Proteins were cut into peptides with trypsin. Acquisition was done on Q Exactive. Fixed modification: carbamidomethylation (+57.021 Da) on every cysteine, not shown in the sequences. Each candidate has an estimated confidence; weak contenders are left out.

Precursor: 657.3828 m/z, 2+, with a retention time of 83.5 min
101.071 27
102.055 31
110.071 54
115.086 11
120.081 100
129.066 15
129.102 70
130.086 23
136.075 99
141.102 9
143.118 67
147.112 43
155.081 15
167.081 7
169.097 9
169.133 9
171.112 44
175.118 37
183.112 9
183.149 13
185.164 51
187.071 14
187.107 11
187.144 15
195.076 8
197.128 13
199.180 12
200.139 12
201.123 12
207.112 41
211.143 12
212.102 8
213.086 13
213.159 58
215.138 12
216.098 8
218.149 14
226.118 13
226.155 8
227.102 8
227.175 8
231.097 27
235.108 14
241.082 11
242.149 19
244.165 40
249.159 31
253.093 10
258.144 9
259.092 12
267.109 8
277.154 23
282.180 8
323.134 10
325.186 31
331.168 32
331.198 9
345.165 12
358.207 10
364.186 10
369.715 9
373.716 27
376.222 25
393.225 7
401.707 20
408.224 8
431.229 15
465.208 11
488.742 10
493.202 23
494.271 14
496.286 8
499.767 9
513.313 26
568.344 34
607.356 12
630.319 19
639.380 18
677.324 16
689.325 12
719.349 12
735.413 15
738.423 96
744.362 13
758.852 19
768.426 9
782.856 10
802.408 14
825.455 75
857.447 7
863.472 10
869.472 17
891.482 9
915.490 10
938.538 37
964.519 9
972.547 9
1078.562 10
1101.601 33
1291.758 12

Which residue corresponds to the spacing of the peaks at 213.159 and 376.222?
Peak-to-peak difference 163.063; matches tyrosine (Y), residue mass 163.063.

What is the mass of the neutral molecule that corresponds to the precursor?
1312.751 Da [(m/z − 1.00728) × 2].

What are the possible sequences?
VLYLSPQPQLR - 99%

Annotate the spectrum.
175.118: y1 +R
513.313: y4 +PQL
738.423: y6 +PQ
369.715: y6^2
825.455: y7 +S
938.538: y8 +L
1101.601: y9 +Y
213.159: b2 +VL
376.222: b3 +Y
496.286: y4-NH3
358.207: b3-H2O
185.164: a2
364.186: int. YLS
101.071: imm(Q)
136.075: imm(Y)

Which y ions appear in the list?
y1, y4, y6, y7, y8 and y9.

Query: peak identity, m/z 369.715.
The ion at m/z 369.715 is y6^2, corresponding to the last 6 residues (PQPQLR), charge 2+.